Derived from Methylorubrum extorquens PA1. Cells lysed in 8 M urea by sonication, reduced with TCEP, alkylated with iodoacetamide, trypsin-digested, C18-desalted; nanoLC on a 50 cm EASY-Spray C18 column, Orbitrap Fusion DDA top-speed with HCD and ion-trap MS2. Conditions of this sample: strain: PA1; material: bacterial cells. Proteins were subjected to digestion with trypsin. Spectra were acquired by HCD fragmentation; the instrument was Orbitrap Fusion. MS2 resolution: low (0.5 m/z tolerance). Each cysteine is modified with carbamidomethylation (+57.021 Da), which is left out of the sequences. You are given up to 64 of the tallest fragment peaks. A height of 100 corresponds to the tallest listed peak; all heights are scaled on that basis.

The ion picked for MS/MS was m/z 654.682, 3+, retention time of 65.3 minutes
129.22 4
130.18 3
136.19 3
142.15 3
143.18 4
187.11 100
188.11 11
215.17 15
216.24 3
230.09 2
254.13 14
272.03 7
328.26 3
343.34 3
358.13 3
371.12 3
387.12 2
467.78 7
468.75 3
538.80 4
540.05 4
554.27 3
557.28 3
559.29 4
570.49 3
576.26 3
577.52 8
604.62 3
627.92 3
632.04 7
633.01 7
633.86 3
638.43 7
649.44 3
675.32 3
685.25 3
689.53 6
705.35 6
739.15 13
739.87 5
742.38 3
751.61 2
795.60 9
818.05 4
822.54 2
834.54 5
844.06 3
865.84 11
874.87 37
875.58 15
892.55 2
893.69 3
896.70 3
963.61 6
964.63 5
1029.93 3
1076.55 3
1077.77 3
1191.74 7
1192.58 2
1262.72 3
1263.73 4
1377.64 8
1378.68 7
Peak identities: 576.26 is y5; 705.35 is y6; 834.54 is y7; 963.61 is y8; 1076.55 is y9; 538.80 is y9(2+); 1191.74 is y10; 1262.72 is y11; 632.04 is y11(2+); 1377.64 is y12; 689.53 is y12(2+); 739.15 is y13(2+); 795.60 is y14(2+); 874.87 is y16(2+); 215.17 is b2; 129.22 is y1-H2O; 254.13 is b3-H2O; 187.11 is a2; 865.84 is y16-H2O(2+) or y16-NH3(2+); 1192.58 is y10 13C; 1378.68 is y12 13C
Call: TIGTLVDADIEEESTKLK (prob. 0.99)
Modified residues: none | Monoisotopic mass: 1961.0205 Da | Explained intensity: 61% | Source protein: Flagellin (TK0001_5657, A0A2N9AY27)